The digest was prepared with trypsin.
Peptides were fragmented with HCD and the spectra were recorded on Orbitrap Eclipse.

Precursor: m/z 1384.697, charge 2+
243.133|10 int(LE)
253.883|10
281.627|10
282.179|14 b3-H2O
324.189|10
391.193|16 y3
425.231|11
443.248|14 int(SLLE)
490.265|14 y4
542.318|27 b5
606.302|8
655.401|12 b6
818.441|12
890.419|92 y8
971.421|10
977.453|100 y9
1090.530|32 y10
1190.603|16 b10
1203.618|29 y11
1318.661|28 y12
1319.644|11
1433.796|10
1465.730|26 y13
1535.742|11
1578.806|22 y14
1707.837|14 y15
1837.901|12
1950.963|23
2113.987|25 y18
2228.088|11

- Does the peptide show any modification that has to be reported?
  No modifications to list.

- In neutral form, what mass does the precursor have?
  That works out to 2767.379 Da: (m/z − 1.00728) × 2.

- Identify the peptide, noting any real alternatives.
  VSLLEIYNEELFDLLSPSTDVSER
Conf.: 0.99
Could also be: -

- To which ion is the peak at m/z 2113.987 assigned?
  m/z 2113.987 is assigned as y18, that is, the last 18 residues (YNEELFDLLSPSTDVSER), charge 1+.

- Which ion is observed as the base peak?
  The ion at m/z 977.453 is y9, corresponding to the last 9 residues (SPSTDVSER), charge 1+.

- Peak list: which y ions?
  y3, y4, y8, y9, y10, y11, y12, y13, y14, y15 and y18.